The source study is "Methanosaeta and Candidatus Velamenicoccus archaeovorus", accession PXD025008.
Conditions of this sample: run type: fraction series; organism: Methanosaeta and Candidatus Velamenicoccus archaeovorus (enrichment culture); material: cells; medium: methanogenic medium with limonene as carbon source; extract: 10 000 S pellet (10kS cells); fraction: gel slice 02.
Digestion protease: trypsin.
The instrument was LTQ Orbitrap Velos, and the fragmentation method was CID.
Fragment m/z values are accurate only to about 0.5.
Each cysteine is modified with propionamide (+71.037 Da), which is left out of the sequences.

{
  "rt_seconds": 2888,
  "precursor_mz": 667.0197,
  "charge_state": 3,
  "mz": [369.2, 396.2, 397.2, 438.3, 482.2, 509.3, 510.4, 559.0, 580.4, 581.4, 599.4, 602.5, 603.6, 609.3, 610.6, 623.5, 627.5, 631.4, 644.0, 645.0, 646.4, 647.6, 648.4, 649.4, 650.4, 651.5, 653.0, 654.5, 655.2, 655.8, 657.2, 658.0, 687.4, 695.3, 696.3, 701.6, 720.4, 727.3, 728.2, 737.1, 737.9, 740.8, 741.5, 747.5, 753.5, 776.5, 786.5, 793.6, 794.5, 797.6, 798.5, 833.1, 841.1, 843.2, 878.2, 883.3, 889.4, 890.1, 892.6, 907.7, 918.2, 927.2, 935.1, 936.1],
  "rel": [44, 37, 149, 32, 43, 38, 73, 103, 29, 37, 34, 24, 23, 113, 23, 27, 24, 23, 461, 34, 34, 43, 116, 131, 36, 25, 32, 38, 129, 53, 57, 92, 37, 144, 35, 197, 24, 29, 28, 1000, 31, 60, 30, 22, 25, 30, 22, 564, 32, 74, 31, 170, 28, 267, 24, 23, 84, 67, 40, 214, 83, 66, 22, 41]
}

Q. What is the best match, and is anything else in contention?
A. QGEVIADGIGTRDGELALGK - firm

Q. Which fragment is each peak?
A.
397.2 → b4-NH3
559.0 → y11^2+
644.0 → y13^2+
687.4 → y7
695.3 → b7-H2O
701.6 → y14^2+
737.1 → y15^2+
793.6 → y16^2+
833.1 → b17-H2O^2+
843.2 → y17^2+
889.4 → b18-H2O^2+
907.7 → y18^2+
918.2 → b19-H2O^2+

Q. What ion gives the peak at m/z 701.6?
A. m/z 701.6 = y14^2+; the last 14 residues (DGIGTRDGELALGK), charge 2+.

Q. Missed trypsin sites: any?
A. No cut occurred after R12, so the count is 1.